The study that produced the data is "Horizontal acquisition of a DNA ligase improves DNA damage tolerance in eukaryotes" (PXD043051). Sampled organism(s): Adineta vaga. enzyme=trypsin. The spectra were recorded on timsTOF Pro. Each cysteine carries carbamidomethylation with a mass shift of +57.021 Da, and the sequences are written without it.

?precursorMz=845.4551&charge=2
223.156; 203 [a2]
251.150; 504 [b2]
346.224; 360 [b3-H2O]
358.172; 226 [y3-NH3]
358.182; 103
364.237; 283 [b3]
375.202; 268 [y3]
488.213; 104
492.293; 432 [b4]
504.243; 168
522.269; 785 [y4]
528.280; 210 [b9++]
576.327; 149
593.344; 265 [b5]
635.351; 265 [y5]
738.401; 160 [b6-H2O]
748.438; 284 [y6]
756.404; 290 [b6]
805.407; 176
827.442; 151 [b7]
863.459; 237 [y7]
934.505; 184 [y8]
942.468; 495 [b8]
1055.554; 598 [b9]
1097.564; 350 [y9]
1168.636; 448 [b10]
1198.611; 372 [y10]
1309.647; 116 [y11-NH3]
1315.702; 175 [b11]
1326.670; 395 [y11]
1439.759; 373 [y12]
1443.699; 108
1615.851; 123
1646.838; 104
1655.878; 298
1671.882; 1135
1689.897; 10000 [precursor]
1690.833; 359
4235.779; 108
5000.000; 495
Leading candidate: HLLQTYADLIFNNK
P(correct): 0.99
Close rivals: -
Mods: none
Chemical formula: C78H120N20O22
Theoretical neutral mass: 1688.8886 Da
Mass error: +4.2 ppm
Explained intensity: 84%
Bond coverage: 10 of 13
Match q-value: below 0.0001
Precursor neutral mass: 1688.896 Da
Residues whose order the peaks leave open: H1-L2, N12-K14